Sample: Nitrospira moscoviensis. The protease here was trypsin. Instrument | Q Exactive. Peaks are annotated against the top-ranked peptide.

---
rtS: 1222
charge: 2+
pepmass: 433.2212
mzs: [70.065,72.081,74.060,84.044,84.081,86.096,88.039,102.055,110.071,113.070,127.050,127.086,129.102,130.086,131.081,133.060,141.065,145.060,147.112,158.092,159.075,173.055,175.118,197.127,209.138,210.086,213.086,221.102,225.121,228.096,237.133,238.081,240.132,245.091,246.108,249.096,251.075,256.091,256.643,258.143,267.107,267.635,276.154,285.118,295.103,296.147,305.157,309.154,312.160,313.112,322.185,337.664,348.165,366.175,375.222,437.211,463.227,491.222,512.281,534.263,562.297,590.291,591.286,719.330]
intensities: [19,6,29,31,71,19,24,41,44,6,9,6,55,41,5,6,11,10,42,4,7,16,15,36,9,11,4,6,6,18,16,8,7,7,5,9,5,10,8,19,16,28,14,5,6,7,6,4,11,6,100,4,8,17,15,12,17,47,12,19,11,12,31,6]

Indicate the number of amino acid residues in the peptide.
7 residues.

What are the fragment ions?
147.11 y1 | 276.15 y2 | 375.22 y3 | 512.28 y4 | 256.64 y4++ | 225.12 b2 | 491.22 b4 | 590.29 b5 | 719.33 b6 | 129.10 y1-H2O | 130.09 y1-NH3 | 258.14 y2-H2O | 312.16 y5-H2O++ | 84.04 a1 | 197.13 a2 | 463.23 a4 | 562.30 a5 | 348.17 int(EHV-H2O) | 366.18 int(EHV) | 72.08 immonium V | 84.08 immonium K-NH3 | 86.10 immonium L/I | 102.06 immonium E | 110.07 immonium H

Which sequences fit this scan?
[Gln->pyro-Glu]-QLEHVEK (confidence 99%)